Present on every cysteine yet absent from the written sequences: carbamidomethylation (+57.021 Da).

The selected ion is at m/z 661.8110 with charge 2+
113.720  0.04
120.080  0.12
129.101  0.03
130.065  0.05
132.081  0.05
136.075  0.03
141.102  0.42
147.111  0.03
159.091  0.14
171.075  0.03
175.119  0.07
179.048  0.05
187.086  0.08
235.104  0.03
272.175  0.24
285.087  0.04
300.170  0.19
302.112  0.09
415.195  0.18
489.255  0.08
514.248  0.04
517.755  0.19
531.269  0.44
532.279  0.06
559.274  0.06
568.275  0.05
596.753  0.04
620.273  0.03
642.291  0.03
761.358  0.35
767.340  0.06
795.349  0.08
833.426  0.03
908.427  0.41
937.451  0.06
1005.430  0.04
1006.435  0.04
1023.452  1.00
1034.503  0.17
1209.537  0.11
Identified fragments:
- y1, 175.119
- y4, 531.269
- y6, 761.358
- y7, 908.427
- y8, 1023.452
- y9, 1209.537
- b2, 300.170
- b3, 415.195
- y8-NH3, 1006.435
- y9-NH3++, 596.753
- a2, 272.175
- internal WD, 302.112
- imm. F, 120.080
- imm. W, 159.091
Call: IWDFTEPVCR
Match confidence: high, 99%
Elemental formula: C60H87N15O17S | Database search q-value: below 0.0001 | Protein: Interferon regulatory factor 2-binding protein 2 (IRF2BP2, Q7Z5L9) | Protein positions: 29-38 | Residues the ladder does not order: T5-E6, P7-C9

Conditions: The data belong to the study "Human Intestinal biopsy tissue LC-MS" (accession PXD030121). Sample species: Homo sapiens. Recorded for this sample: material: colon biopsy tissue; clinical group: severe ulcerative colitis; treatment: none (no infliximab history). Protease used: trypsin. Tandem mass spectra were obtained on Orbitrap Exploris 480 by means of HCD fragmentation.